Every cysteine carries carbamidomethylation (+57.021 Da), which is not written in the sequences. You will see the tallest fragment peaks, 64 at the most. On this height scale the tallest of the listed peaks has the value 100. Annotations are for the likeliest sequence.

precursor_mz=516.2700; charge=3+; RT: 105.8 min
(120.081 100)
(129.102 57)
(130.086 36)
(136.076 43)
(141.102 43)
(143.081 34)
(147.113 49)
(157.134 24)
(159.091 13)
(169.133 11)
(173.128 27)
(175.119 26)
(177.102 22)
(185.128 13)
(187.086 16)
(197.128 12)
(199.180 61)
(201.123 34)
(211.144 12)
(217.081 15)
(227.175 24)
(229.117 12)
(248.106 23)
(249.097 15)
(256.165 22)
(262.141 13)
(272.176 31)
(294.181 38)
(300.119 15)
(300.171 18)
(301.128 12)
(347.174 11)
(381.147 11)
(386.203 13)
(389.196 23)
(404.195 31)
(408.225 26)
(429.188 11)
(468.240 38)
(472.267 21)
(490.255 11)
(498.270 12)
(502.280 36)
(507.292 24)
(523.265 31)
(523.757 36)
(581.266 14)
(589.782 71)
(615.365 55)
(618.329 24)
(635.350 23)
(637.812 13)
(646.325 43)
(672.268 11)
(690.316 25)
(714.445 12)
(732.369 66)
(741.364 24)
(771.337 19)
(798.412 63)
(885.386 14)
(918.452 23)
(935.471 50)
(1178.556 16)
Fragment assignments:
147.113	y1 +K
294.181	y2 +F
408.225	y3 +N
507.292	y4 +V
635.350	y5 +Q
798.412	y6 +Y
935.471	y7 +H
468.240	y7^2+
1178.556	y9 +N(+0.98)Q
589.782	y9^2+
646.325	y10^2+ +L
143.081	b2 +AA
256.165	b3 +L
129.102	y1-18
130.086	y1-17
618.329	y5-17
918.452	y7-17
523.757	y8-17^2+
581.266	y9-17^2+
637.812	y10-17^2+
732.369	b7-17
157.134	int. AL-28
185.128	int. AL
199.180	int. LL-28
201.123	int. LN(+0.98)-28
227.175	int. LL
229.117	int. LN(+0.98)
301.128	int. HY
429.188	int. QHY
120.081	immonium F
136.076	immonium Y
Rank 1: AALLN(+0.98)QHYQVNFK, 0.70; AALLNQ(+0.98)HYQVNFK, 0.30
Positional isomers that this scan does not fully resolve.
Protein match: Bifunctional glutamate/proline--tRNA ligase (EPRS1, P07814)
Measured neutral mass: 1545.788 Da

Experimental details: Origin (species): Homo sapiens. Recorded for this sample: run type: fraction series; strain: HEK293; material: cells; dose: 250 µg peptide; fraction: 06. Enzymatic digestion was performed using trypsin. The method of fragmentation was HCD.